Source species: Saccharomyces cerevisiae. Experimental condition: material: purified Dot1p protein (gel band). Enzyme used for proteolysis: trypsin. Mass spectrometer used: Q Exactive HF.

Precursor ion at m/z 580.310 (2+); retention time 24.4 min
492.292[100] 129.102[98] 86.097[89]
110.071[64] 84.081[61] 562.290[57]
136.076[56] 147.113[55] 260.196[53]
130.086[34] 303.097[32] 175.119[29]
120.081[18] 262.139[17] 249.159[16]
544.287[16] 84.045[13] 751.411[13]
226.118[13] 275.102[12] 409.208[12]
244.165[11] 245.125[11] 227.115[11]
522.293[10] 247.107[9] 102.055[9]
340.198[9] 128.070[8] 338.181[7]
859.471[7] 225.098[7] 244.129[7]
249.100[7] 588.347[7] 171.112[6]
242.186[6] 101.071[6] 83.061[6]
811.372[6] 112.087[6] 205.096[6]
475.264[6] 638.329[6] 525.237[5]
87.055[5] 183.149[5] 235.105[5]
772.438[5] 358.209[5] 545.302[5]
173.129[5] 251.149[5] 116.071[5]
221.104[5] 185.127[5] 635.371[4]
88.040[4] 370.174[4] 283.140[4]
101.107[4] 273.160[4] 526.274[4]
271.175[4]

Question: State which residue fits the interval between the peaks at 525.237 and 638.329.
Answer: The peaks are 113.092 apart, matching leucine or isoleucine (L/I) with residue mass 113.084.

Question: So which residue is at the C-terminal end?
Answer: It is lysine (K).

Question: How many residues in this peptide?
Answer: 10 residues.

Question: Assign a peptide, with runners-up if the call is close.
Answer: GDKSHILFDK 0.99

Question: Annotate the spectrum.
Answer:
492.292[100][?] 129.102[98][y1-H2O] 86.097[89][imm. L/I]
110.071[64][imm. H] 84.081[61][imm. K-NH3] 562.290[57][?]
136.076[56][?] 147.113[55][y1] 260.196[53][?]
130.086[34][y1-NH3] 303.097[32][?] 175.119[29][?]
120.081[18][imm. F] 262.139[17][y2] 249.159[16][?]
544.287[16][?] 84.045[13][?] 751.411[13][b7]
226.118[13][?] 275.102[12][?] 409.208[12][y3]
244.165[11][?] 245.125[11][?] 227.115[11][?]
522.293[10][y4] 247.107[9][?] 102.055[9][?]
340.198[9][?] 128.070[8][?] 338.181[7][SHI internal]
859.471[7][y7] 225.098[7][?] 244.129[7][y2-H2O]
249.100[7][?] 588.347[7][?] 171.112[6][?]
242.186[6][?] 101.071[6][?] 83.061[6][?]
811.372[6][?] 112.087[6][?] 205.096[6][?]
475.264[6][?] 638.329[6][b6] 525.237[5][b5]
87.055[5][?] 183.149[5][?] 235.105[5][?]
772.438[5][y6] 358.209[5][?] 545.302[5][?]
173.129[5][?] 251.149[5][?] 116.071[5][?]
221.104[5][?] 185.127[5][?] 635.371[4][y5]
88.040[4][imm. D] 370.174[4][b4-H2O] 283.140[4][b3-H2O]
101.107[4][imm. K] 273.160[4][a3] 526.274[4][?]
271.175[4][?]

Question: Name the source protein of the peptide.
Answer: Oxysterol-binding protein homolog 3 (OSH3, P38713), residues 827 to 836.

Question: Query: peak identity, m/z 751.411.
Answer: The signal at m/z 751.411 is annotated b7: the first 7 residues (GDKSHIL), charge 1+.

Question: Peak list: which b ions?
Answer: b5, b6 and b7.